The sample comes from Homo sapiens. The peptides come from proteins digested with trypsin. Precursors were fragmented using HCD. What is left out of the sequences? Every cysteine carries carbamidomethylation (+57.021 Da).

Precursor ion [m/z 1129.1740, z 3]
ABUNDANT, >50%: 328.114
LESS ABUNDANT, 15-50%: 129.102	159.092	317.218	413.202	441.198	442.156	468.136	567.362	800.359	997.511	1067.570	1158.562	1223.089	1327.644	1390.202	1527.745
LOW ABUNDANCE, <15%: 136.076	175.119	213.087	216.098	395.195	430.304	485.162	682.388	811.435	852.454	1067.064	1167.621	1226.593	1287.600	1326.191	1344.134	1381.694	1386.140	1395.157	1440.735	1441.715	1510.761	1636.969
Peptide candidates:
1. (carb)-NPDDITNEEYGEFYKSLTNDWEDHLAVK (0.90)
Chemical formula: C149H213N37O54
Monoisotopic mass: 3384.5059 Da
Matched intensity: 56%
Backbone bonds with an ion: 12 of 27
From protein: Heat shock protein HSP 90-alpha (HSP90AA1, P07900)
Protein positions: 300-327
Species: Homo sapiens
Observed mass: 3384.500 Da
Stretches of unproven order: N1-D4, I5-T6, N7-K15, N19-D20, A26-K28
Fragment matches: 129.102: y1-H2O+, 136.076: imm Y, 159.092: imm W, 317.218: y3+, 328.114: PDD internal, 430.304: y4+, 441.198: PDDI internal, 468.136: b4-NH3+, 485.162: b4+, 567.362: y5+, 682.388: y6+, 811.435: y7+, 997.511: y8+, 1226.593: y10+, 1327.644: y11+, 1344.134: y22++, 1386.140: y23-NH3++, 1440.735: y12+, 1527.745: y13+